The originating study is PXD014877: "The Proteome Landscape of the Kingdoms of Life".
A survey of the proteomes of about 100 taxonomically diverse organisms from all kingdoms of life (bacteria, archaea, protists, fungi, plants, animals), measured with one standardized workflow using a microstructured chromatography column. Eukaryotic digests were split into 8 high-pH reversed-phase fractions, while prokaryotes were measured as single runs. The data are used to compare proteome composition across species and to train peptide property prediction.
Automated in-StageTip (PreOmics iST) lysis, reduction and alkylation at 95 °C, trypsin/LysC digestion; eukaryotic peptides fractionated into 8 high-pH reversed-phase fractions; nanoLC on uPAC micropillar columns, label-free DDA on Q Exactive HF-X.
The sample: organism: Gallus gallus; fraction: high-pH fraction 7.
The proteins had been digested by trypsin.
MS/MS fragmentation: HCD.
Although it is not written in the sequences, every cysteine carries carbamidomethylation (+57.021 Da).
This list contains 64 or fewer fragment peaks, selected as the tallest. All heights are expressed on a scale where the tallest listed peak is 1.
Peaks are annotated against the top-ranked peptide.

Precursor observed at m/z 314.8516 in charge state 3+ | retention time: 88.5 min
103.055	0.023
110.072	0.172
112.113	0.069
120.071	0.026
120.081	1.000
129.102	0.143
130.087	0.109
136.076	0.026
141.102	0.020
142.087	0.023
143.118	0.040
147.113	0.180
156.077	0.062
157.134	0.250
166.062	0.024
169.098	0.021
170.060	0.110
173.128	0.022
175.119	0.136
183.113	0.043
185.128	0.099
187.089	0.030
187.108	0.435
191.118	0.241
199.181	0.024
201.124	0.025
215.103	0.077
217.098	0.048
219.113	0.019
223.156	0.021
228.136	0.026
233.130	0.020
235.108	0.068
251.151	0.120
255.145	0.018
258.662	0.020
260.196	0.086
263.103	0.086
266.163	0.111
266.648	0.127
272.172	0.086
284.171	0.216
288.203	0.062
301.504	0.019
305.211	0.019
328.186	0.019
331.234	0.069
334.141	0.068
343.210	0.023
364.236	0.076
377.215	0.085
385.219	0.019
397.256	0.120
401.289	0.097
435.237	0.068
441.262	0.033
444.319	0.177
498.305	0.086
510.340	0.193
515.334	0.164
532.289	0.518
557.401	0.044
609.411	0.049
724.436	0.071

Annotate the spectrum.
110.072 imm. H | 120.081 imm. F | 129.102 y1-H2O | 130.087 y1-NH3 | 147.113 y1 | 191.118 a2 | 219.113 b2 | 266.163 y2-H2O | 284.171 y2 | 305.211 y5^2 | 328.186 internal-DVI | 334.141 b3 | 364.236 internal-ILH | 397.256 y3 | 510.340 y4 | 609.411 y5 | 724.436 y6

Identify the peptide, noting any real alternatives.
AFDVILHK - high, 99%

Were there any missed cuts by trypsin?
No site was missed.

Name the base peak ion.
The peak at m/z 120.081 is the ion imm. F, which here means the immonium ion of phenylalanine.

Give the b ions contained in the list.
b2 and b3.

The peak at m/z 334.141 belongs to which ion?
At m/z 334.141 the ion is b3, which denotes the first 3 residues (AFD), charge 1+.